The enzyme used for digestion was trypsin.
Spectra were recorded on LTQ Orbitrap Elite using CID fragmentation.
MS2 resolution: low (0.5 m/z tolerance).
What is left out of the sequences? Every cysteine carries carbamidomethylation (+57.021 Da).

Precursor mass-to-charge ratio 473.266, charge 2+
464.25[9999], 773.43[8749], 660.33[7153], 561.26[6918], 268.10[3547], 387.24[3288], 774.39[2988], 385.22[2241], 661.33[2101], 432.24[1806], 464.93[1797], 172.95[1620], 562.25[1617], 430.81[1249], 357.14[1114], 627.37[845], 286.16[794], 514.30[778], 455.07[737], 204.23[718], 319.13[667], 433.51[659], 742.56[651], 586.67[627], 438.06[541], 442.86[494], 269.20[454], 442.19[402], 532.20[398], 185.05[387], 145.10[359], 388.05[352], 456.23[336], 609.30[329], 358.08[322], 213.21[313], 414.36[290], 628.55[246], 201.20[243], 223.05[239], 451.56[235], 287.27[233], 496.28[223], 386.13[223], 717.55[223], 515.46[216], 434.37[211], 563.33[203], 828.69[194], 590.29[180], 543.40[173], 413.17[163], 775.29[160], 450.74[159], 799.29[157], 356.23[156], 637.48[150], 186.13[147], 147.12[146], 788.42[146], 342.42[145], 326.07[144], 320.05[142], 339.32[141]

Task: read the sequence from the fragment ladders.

Neutral mass 944.517 Da (precursor m/z 473.266, 2+).

y series, reading in from the C-terminus, initial value water plus a proton (19.018):
y1 147.12: +128.10 = K/Q
y2 204.23: +57.11 = G
y3 319.13: +114.90 = D
y4 432.24: +113.11 = L/I
y5 561.26: +129.02 = E
y6 660.33: +99.07 = V
y7 773.43: +113.10 = L/I
Remainder from the last y ion to MH+: 172.09 = a mass that would fit A + T, or D + G

b series from the N-terminal end, starting value H+ (1.007):
b2 172.95: +171.94 = a mass that would fit A + T, or D + G
b3 286.16: +113.21 = L/I
b4 385.22: +99.06 = V
b5 514.30: +129.08 = E
b6 627.37: +113.07 = L/I
From the last b ion to the whole peptide (MH+ - H2O): 300.14 = a mass that would fit H + Y, or N + W

The steps fix [gap 171.94]LVELDG(K/Q), where a mass stands for residues that they leave open. L stands for leucine or isoleucine, which have the same mass.

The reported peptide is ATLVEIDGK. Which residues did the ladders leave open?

Gap 171.94 -> AT (172.085)
The whole peptide comes to 944.518 Da, against 944.517 measured.

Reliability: secure, 99%
Peak annotations: a2 (145.10), y1 (147.12), b2 (172.95), y2 (204.23), b3-18 (268.10), b3 (286.16), y3 (319.13), a4 (357.14), b4 (385.22), b4 13C (386.13), y7^2 (387.24), y4 (432.24), precursor-18^2 (464.25), b5-18 (496.28), b5 (514.30), b5 13C (515.46), y5 (561.26), y5 13C (562.25), b6-18 (609.30), b6 (627.37), b6 13C (628.55), y6 (660.33), y6 13C (661.33), y7 (773.43), y7 13C (774.39)